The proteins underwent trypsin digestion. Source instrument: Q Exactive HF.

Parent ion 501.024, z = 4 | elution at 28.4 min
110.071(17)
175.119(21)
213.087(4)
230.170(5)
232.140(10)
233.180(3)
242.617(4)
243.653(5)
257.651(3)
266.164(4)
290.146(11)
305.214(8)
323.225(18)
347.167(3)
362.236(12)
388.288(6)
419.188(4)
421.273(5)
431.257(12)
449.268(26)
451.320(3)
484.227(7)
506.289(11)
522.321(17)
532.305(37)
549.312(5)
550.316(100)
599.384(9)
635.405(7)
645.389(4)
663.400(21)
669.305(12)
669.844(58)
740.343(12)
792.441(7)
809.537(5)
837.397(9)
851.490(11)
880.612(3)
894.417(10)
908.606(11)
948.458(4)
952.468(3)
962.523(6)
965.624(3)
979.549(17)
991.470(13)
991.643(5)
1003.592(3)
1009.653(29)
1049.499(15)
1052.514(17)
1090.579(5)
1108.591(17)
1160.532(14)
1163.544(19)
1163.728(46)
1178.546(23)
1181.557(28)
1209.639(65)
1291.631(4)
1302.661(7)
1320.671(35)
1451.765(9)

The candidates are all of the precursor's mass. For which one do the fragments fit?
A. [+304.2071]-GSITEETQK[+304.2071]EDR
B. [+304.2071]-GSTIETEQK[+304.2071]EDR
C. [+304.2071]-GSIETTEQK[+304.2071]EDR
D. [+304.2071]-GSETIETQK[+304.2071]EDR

Best fit: B

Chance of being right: 99%
Annotation: 175.119 = y1, 290.146 = y2, 305.214 = intact tag, 362.236 = b1, 419.188 = y3, 421.273 = a2, 431.257 = b2-H2O, 449.268 = b2, 522.321 = a3, 532.305 = b3-H2O, 550.316 = b3, 635.405 = a4, 645.389 = b4-H2O, 663.400 = b4, 669.844 = y8^2, 792.441 = b5, 851.490 = y4, 962.523 = y5-NH3, 979.549 = y5, 1090.579 = y6-H2O, 1108.591 = y6, 1209.639 = y7, 1320.671 = y8-H2O, 1451.765 = y9